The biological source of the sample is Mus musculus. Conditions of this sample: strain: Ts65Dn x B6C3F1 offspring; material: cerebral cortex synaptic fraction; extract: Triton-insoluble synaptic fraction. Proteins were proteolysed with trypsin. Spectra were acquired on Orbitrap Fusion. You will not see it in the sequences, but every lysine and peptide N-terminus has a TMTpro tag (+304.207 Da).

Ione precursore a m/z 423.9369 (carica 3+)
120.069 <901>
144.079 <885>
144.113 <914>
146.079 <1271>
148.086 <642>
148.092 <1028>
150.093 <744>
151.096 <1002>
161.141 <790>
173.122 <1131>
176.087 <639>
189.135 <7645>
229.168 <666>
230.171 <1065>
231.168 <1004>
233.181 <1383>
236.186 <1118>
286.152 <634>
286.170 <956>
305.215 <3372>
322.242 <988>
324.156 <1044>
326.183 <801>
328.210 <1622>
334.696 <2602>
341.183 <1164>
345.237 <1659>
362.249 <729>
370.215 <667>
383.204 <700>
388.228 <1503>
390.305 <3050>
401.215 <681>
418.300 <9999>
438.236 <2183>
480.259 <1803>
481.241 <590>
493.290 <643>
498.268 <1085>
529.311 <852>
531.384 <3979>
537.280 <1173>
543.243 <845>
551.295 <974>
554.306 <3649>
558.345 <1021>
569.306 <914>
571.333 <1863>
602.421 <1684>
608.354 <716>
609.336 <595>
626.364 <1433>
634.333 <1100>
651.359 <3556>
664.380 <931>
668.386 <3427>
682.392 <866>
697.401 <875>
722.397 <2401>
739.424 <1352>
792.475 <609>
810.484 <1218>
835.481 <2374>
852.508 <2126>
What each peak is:
- y7, 739.42
- y7(2+), 370.22
- y8 +L, 852.51
- b1 +L, 418.30
- b2 +L, 531.38
- y7-17, 722.40
- y8-17, 835.48
- a1, 390.31
- cleaved tag, 305.22
First choice: LLHSLGLGR [75%]